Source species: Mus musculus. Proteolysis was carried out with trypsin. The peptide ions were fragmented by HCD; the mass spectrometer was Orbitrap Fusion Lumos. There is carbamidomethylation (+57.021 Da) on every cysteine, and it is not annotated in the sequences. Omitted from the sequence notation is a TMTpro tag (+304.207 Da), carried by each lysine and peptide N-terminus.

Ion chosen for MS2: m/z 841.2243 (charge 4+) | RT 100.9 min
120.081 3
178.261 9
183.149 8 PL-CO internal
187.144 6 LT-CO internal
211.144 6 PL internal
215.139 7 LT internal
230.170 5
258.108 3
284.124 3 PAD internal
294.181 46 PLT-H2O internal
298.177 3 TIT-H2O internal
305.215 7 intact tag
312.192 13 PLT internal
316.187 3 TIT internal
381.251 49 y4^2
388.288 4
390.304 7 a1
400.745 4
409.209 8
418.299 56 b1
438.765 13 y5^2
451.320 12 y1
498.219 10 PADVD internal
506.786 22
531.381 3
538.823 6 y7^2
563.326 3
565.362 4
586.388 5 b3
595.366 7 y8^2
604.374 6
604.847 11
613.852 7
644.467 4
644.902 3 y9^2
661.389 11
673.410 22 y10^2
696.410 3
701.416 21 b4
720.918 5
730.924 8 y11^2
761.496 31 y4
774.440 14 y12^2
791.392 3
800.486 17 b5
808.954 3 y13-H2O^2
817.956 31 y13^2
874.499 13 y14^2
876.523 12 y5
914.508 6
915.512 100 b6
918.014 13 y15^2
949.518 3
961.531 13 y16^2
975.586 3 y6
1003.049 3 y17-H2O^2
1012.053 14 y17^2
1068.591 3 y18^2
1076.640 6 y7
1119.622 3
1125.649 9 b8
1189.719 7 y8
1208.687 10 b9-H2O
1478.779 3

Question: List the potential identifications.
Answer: IPADVDPLTITSSLSSDGVLTVN[+0.9840]GPRK - confident, 99%

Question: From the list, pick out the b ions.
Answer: b1, b3, b4, b5, b6 and b8.

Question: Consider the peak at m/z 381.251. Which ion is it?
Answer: At m/z 381.251 the ion is y4^2, which denotes the last 4 residues (GPRK), charge 2+.

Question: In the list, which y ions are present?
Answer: y1, y4, y5, y6, y7, y8, y9, y10, y11, y12, y13, y14, y15, y16, y17 and y18.